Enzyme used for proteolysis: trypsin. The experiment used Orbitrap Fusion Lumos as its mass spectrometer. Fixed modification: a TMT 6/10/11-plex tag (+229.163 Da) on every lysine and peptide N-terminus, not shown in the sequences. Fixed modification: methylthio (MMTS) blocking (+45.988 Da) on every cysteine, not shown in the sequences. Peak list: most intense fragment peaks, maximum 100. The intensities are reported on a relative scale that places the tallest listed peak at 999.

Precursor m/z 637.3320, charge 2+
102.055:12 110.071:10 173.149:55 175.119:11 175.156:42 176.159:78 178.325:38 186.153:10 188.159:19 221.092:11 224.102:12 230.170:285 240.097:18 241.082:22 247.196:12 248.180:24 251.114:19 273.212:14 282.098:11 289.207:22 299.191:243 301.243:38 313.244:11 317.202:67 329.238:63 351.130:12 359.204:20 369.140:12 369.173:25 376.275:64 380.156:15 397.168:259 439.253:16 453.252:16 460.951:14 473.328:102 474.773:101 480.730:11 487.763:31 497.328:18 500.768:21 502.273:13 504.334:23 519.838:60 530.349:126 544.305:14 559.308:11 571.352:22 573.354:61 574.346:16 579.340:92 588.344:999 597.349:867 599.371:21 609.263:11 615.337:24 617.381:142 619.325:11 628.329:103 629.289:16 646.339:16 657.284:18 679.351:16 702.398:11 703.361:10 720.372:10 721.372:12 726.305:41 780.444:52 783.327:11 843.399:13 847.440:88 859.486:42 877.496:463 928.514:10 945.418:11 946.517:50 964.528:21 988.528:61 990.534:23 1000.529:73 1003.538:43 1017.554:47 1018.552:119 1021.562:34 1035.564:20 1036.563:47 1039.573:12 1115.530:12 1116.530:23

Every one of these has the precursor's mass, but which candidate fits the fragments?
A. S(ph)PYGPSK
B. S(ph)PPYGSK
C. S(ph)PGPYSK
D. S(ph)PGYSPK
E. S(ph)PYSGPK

E

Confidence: 99%
Identified fragments: 230.17 = cleaved tag; 369.17 = a1; 376.28 = y1; 397.17 = b1; 439.25 = y6++; 473.33 = y2; 530.35 = y3; 559.31 = b3-H3PO4; 588.34 = parent-H3PO4++; 599.37 = y4-H2O; 617.38 = y4; 628.33 = parent-H2O++; 629.29 = a3; 646.34 = b4-H3PO4; 657.28 = b3; 703.36 = b5-H3PO4; 726.31 = b4-H2O; 780.44 = y5; 783.33 = b5-H2O; 859.49 = y6-H2O; 877.50 = y6